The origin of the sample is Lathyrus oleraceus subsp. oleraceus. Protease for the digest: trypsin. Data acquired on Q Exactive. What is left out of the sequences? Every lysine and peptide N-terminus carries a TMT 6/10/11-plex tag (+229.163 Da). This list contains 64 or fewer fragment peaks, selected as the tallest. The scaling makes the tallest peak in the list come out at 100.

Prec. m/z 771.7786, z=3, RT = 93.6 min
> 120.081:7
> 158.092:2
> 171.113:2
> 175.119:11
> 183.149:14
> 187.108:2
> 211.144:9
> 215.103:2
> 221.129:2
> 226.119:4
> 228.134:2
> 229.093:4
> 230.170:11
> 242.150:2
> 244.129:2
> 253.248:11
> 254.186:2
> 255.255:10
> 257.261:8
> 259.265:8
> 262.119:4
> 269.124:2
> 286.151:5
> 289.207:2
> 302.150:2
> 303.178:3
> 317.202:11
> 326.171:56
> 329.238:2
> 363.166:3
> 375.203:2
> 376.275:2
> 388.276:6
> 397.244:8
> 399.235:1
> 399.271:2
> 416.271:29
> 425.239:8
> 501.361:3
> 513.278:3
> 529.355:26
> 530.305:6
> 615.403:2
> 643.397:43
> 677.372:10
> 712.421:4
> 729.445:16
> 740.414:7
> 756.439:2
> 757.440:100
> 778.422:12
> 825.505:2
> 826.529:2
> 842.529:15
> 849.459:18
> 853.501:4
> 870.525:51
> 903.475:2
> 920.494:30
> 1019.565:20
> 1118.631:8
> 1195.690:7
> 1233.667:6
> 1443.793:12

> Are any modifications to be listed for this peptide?
No, there is none to report.

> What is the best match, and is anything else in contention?
SVINNLPLDVVAATFNLQR, 0.99

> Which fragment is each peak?
y1: 175.119
y2: 303.178
y4: 530.305
y5: 677.372
y6: 778.422
y7: 849.459
y8: 920.494
y9: 1019.565
y10: 1118.631
y11: 1233.667
y13: 1443.793
b1: 317.202
b2: 416.271
b3: 529.355
b4: 643.397
b5: 757.440
b6: 870.525
b9: 1195.690
y1-NH3: 158.092
y2-NH3: 286.151
y3-NH3: 399.235
y4-NH3: 513.278
y8-NH3: 903.475
b5-NH3: 740.414
b6-NH3: 853.501
a1: 289.207
a2: 388.276
a3: 501.361
a4: 615.403
a5: 729.445
a6: 842.529
internal VA: 171.113
internal LP-CO: 183.149
internal DV-CO: 187.108
internal LP: 211.144
internal DV: 215.103
internal AAT-H2O: 226.119
internal IN: 228.134
internal NN: 229.093
internal LQ: 242.150
internal AAT: 244.129
internal FN: 262.119
internal PLD: 326.171
internal TFN: 363.166
internal FNL: 375.203
internal PLDV: 425.239
imm F: 120.081
intact tag: 230.170

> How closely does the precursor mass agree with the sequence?
Using the theoretical m/z of 771.7758, one obtains an error of +3.6 ppm.

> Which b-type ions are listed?
b1, b2, b3, b4, b5, b6 and b9.